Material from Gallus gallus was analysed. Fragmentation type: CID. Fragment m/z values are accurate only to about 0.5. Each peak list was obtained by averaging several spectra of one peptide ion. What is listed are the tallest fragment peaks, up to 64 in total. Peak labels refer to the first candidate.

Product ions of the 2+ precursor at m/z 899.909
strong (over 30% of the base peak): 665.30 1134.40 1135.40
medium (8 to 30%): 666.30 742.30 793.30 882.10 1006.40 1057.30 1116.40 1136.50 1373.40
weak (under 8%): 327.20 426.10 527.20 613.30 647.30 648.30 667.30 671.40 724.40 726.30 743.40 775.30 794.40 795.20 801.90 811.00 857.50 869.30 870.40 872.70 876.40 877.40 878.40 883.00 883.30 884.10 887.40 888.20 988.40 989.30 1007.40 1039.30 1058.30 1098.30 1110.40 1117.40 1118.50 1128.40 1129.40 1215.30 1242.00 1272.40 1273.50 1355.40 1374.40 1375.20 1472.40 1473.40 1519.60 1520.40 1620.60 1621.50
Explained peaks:
b11 1134.40
y5 665.30
b11 iso1 1135.40
y5 iso1 666.30
b11-18 1116.40
y6 793.30
b10 1006.40
y12 1373.40
y8 1057.30
b8 742.30
y5-18 647.30
y9 1128.40
y8 iso1 1058.30
b10 iso1 1007.40
y11 1272.40
y13 1472.40
b10-18 988.40
b4 426.10
b14 1519.60
y6 iso1 794.40
b7 671.40
b8 iso1 743.40
b9-18 887.40
b15 1620.60
b8-18 724.40
y12-18 1355.40
y8-18 1039.30
y9 iso1 1129.40
y13 iso1 1473.40
b14 iso1 1520.40
y11 iso1 1273.50
y5-18 iso1 648.30
b15 iso1 1621.50
Best match: VQVVTGSAYTQPC[Carbamidomethyl]QTC[Carbamidomethyl]
Assignment confidence: confident, 99%
Formula: C74H119N21O27S2 | Calculated mass: 1797.8026 Da | Protein: Vitellogenin-1 (VTG1, P87498) | Protein's organism: Gallus gallus | Order not shown by the fragments: V1-V3, G6-S7, Y9-T10, P12-Q14